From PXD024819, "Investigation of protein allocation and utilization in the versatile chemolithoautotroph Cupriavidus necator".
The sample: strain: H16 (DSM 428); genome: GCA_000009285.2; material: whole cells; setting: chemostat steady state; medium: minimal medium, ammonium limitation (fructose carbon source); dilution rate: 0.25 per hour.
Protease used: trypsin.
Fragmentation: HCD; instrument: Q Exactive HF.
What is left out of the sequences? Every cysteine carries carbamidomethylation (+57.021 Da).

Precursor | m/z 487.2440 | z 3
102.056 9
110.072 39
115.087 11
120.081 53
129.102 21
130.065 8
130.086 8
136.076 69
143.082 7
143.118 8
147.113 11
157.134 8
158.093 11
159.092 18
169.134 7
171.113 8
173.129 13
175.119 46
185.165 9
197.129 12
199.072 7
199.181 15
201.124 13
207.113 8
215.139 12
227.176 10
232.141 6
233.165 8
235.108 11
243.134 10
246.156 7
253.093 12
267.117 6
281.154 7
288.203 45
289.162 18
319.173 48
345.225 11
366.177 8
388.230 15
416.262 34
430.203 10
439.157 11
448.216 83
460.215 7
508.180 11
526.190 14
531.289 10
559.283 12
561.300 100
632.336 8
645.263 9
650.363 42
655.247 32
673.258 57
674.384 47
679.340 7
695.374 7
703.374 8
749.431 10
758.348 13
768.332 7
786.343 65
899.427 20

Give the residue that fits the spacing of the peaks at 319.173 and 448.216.
Between the peaks lies a gap of 129.043, matching glutamate (E), for which the residue mass is 129.043.

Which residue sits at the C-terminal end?
Arginine, written R.

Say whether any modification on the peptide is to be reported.
No, none.

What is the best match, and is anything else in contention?
* DHGESFLLLESGR, firm

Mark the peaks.
102.056  E immonium
110.072  H immonium
120.081  F immonium
158.093  y1-17
175.119  y1
199.181  int(LL-28)
207.113  int(SF-28)
215.139  int(LE-28)
227.176  int(LL)
232.141  y2
235.108  int(SF)
243.134  int(LE)
253.093  b2
281.154  y5^2
319.173  y3
430.203  y4-18
439.157  b4
448.216  y4
508.180  b5-18
526.190  b5
561.300  y5
645.263  a6
655.247  b6-18
673.258  b6
674.384  y6
758.348  a7
768.332  b7-18
786.343  b7
899.427  b8

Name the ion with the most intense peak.
m/z 561.300 corresponds to y5, i.e. the last 5 residues (LESGR), charge 1+.

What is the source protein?
ABC-type transporter, periplasmic component: PAAT family (H16_B1634, Q0K0Q5), residues 196 to 208.

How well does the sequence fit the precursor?
Referenced to the computed m/z of 487.2440, the error is -0.1 ppm.

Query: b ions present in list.
b2, b4, b5, b6, b7 and b8.